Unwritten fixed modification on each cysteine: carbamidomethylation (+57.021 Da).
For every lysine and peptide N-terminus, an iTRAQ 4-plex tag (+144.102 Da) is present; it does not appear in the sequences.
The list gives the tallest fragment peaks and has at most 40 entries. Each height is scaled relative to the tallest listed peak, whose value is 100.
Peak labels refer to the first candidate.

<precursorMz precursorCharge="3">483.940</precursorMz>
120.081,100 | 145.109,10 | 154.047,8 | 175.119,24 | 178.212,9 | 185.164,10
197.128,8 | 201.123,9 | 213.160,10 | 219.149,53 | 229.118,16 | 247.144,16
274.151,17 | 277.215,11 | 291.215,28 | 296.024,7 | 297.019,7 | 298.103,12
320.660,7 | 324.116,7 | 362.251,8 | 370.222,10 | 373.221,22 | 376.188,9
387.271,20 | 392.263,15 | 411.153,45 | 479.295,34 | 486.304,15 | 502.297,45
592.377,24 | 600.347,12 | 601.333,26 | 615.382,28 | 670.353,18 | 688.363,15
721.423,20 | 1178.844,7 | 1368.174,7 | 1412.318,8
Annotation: 120.08: imm. F, 145.11: tag ion, 175.12: y1, 185.16: int(VL-CO), 201.12: int(LD-CO), 213.16: int(VL), 229.12: int(LD), 274.15: b1, 373.22: b2, 376.19: int(FLD), 387.27: y3, 486.30: b3, 502.30: y4, 601.33: b4, 615.38: y5, 670.35: b5-H2O, 688.36: b5
Best match: EVLDSFLDLVR, 99%
Matched intensity: 52%
Cleavages seen: 9 of 10
From protein: Amino acid transporter (Slc1a5, Q5U647)
Protein positions: 182-192
Taxon: Mus musculus
Stretches of unproven order: L9-V10

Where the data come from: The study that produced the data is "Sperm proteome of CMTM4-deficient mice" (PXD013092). Source organism: Mus musculus. Protease used: trypsin. The measurements were made on Q Exactive.